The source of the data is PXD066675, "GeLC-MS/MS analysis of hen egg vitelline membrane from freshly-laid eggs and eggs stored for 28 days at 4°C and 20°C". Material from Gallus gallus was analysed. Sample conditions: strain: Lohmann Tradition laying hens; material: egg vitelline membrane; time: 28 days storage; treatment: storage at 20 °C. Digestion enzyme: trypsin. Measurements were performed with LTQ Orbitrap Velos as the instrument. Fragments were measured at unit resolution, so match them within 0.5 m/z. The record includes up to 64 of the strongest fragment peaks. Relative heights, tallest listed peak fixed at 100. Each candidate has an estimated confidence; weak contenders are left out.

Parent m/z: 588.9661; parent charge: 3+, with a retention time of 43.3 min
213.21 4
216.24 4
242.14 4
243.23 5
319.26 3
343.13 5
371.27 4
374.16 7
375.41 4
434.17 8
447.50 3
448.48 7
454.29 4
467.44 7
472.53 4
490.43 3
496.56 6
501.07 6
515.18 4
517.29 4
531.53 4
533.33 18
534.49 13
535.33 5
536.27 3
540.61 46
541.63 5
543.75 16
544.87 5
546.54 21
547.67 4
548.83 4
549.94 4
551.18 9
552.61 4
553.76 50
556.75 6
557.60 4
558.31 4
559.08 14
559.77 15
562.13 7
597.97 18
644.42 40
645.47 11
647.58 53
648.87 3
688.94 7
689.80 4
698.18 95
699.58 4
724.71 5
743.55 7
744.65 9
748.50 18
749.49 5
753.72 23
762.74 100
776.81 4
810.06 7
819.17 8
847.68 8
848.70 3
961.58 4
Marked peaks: {"y7": 748.50, "y8++ +K(cam)": 467.44, "y10++ +NF": 597.97, "y12++ +TV": 698.18, "y13++ +E": 762.74, "y14++ +L": 819.17, "y14+++": 546.54, "y15++ +G": 847.68, "b3 +AGL": 242.14, "b4 +E": 371.27, "y13-H2O++": 753.72, "b10-H2O++": 551.18, "y9++ or y14-H2O+++": 540.61, "b10++ or y15-H2O+++": 559.77, "y11++ or y6": 647.58, "y7 isotope": 749.49}
Candidates, best first:
- AGLETVNFK(cam)TASDQAR - leaning
- AGLETVNFKTASD(cam)QAR - doubtful
These differ only in where the modification sits.
Measured neutral mass: 1763.876 Da